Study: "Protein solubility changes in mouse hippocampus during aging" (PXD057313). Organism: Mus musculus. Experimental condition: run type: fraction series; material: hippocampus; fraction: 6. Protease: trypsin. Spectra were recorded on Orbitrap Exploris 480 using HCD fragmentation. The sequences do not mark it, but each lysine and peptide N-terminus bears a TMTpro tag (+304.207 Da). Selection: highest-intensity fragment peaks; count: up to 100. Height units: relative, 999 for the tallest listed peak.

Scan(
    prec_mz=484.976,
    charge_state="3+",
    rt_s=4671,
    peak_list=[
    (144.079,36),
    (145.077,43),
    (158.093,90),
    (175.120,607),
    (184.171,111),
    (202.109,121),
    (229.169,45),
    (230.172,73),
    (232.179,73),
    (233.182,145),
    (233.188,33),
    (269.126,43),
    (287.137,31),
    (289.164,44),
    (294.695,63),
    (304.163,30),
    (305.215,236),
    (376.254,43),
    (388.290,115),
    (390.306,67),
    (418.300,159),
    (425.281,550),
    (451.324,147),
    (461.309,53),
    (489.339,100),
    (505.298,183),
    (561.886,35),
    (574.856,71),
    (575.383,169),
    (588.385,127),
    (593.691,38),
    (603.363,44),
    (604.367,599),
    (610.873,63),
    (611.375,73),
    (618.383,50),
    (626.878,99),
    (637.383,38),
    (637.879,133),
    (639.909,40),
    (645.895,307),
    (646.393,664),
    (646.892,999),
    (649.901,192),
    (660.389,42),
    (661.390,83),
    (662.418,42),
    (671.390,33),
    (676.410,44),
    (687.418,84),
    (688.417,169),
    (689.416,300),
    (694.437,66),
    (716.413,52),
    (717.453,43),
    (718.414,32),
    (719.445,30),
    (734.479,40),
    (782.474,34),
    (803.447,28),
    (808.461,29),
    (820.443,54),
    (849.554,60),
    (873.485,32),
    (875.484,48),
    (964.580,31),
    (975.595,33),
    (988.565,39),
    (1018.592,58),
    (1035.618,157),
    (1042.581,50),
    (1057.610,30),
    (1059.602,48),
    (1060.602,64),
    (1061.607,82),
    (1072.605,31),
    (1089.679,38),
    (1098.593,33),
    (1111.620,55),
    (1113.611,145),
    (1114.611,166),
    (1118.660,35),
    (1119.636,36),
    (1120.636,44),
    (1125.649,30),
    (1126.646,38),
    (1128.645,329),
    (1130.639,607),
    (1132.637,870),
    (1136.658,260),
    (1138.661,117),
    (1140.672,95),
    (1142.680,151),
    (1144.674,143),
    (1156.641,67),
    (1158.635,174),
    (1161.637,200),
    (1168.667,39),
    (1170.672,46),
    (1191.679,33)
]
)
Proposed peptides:
1) IADLKER (0.95)
Chemical formula: C52[13C]14H115N13[15N]4O18 | Calculated monoisotopic mass: 1451.8957 Da | Explained intensity: 24% | Cleavages seen: 6 of 6 | Source protein: Spectrin beta chain (Sptbn2, Q68FG2) | Neutral mass: 1451.906 Da
Assigned peaks:
- 175.12: y1
- 304.16: y2
- 849.55: y4
- 425.28: y4++
- 964.58: y5
- 1035.62: y6
- 418.30: b1
- 489.34: b2
- 604.37: b3
- 717.45: b4
- 575.38: b5++
- 639.91: b6++
- 158.09: y1-NH3
- 287.14: y2-NH3
- 719.45: y3-NH3
- 1018.59: y6-NH3
- 390.31: a1
- 305.22: intact tag